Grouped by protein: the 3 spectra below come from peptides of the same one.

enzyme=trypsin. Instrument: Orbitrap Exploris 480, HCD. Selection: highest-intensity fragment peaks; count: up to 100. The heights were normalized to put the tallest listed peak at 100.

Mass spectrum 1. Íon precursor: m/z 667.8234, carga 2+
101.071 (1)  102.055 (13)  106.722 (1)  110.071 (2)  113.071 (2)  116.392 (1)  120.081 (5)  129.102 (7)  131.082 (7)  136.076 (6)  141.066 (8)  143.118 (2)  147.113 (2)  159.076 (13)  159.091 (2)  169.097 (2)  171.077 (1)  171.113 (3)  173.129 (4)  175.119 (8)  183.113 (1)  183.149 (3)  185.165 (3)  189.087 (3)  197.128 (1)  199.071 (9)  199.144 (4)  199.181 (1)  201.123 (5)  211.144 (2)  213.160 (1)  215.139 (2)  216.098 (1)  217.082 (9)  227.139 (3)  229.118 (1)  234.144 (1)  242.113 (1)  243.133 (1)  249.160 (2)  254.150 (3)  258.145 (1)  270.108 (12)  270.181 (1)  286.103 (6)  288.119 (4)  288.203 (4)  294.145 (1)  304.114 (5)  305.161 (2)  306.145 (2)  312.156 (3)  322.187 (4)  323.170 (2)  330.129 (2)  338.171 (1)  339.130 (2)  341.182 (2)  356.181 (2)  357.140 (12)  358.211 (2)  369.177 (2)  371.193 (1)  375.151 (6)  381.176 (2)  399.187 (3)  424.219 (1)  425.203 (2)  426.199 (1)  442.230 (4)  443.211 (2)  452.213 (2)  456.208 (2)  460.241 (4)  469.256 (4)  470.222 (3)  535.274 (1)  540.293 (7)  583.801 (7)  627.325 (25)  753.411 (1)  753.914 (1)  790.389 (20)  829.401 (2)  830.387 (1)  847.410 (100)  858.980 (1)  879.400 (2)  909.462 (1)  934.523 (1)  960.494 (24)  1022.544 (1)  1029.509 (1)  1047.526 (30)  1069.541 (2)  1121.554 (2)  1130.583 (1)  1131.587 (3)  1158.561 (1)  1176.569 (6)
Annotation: 175.119 (y1 +R), 322.187 (y2 +F), 469.256 (y3 +F), 540.293 (y4 +A), 627.325 (y5 +S), 790.389 (y6 +Y), 847.410 (y7 +G), 960.494 (y8 +L), 1047.526 (y9 +S), 1176.569 (y10 +E), 159.076 (b2 +AS), 288.119 (b3 +E), 375.151 (b4 +S), 305.161 (y2-NH3), 829.401 (y7-H2O), 830.387 (y7-NH3), 1029.509 (y9-H2O), 1158.561 (y10-H2O), 141.066 (b2-H2O), 270.108 (b3-H2O), 357.140 (b4-H2O), 470.222 (b5-H2O), 131.082 (a2), 143.118 (int. LG-CO), 171.113 (int. LG), 173.129 (int. SL-CO), 183.113 (int. SL-H2O), 189.087 (int. SE-CO), 199.071 (int. SE-H2O), 201.123 (int. SL), 217.082 (int. SE), 258.145 (int. SLG), 286.103 (int. SES-H2O), 304.114 (int. SES), 306.145 (int. SAF), 102.055 (Imm-E), 120.081 (Imm-F), 136.076 (Imm-Y)
Rank 1: ASESLGYSAFFR
Certainty: near certain, 99%
Other candidates: -

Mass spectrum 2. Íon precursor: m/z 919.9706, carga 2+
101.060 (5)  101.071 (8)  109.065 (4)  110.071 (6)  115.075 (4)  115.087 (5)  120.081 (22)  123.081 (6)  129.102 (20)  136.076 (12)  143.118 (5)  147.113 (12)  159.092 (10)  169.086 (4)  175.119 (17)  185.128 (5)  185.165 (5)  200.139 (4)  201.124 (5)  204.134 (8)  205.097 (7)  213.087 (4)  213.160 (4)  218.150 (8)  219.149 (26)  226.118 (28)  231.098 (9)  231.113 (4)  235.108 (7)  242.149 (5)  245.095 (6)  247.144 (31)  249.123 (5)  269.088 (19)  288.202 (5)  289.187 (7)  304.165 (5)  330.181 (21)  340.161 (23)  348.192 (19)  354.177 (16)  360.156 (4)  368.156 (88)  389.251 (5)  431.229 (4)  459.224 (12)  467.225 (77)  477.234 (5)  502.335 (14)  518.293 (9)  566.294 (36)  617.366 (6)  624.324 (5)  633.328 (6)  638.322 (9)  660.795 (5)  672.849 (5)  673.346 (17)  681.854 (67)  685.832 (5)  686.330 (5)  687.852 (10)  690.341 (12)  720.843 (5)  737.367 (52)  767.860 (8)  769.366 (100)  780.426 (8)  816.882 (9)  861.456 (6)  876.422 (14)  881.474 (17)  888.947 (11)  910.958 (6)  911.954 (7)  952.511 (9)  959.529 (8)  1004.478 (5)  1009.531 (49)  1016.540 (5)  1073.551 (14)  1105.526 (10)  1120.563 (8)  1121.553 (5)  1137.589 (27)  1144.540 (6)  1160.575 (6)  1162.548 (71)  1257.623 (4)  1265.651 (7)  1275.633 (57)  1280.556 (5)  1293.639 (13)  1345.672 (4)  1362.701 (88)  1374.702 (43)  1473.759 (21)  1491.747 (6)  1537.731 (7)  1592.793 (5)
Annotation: 175.119 (y1 +R), 288.202 (y2 +L), 502.335 (y4 +TL), 617.366 (y5 +D), 780.426 (y6 +Y), 881.474 (y7 +T), 952.511 (y8 +A), 1009.531 (y9 +G), 1137.589 (y10 +Q), 1265.651 (y11 +Q), 633.328 (y11++), 1362.701 (y12 +P), 681.854 (y12++), 1491.747 (y13 +E), 1592.793 (y14 +T), 247.144 (b2 +VF), 348.192 (b3 +T), 477.234 (b4 +E), 1120.563 (y10-NH3), 624.324 (y11-H2O++), 1345.672 (y12-NH3), 672.849 (y12-H2O++), 673.346 (y12-NH3++), 737.367 (y13-H2O++), 330.181 (b3-H2O), 459.224 (b4-H2O), 219.149 (a2), 910.958 (precursor-H2O++), 354.177 (int. PQQ), 101.071 (Imm-Q), 120.081 (Imm-F), 136.076 (Imm-Y)
Rank 1: VFTEPQQGATYDTLLR
Certainty: near certain, 99%
Other candidates: -

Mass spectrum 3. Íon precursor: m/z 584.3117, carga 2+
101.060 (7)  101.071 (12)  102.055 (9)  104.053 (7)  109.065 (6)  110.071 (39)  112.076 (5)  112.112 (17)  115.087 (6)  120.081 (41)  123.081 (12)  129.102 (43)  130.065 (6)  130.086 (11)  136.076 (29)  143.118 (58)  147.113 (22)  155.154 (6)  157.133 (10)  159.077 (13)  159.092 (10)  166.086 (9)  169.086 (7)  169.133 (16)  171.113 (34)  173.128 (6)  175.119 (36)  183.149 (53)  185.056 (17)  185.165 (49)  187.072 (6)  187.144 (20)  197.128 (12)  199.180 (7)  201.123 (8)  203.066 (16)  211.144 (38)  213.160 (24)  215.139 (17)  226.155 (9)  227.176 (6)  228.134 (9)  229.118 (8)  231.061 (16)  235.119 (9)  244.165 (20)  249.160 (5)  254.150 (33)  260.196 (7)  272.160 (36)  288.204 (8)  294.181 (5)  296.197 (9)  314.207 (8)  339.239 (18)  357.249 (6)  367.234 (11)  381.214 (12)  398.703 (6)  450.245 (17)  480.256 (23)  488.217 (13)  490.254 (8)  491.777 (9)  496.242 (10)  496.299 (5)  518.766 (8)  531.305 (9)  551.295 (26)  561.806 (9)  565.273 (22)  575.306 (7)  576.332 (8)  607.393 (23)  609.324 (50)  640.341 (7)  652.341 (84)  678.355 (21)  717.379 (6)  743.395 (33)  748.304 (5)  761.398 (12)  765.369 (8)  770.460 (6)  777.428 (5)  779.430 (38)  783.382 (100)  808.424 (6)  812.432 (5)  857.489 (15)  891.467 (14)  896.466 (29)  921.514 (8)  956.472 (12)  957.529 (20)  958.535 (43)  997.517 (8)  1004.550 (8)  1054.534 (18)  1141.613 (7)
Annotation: 175.119 (y1 +R), 480.256 (y4 +GTF), 551.295 (y5 +A), 652.341 (y6 +T), 783.382 (y7 +M), 896.466 (y8 +L), 997.517 (y9 +T), 1054.534 (y10 +G), 171.113 (b2 +LG), 272.160 (b3 +T), 765.369 (y7-H2O), 490.254 (y9-H2O++), 518.766 (y10-H2O++), 254.150 (b3-H2O), 367.234 (b4-H2O), 143.118 (a2), 244.165 (a3), 575.306 (precursor-H2O++), 104.053 (Imm-M), 120.081 (Imm-F)
Rank 1: LGTLMTAGTFR
Certainty: near certain, 99%
Other candidates: -

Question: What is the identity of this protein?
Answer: LLM class F420-dependent oxidoreductase (C0Q91_05045, A0A2A2UGT0, Streptomyces albidoflavus).

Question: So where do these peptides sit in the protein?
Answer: VFTEPQQGATYDTLLR (5-20), ASESLGYSAFFR (24-35), LGTLMTAGTFR (70-80).

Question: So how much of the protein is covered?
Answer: Coverage: 39 of 307 residues, 13%.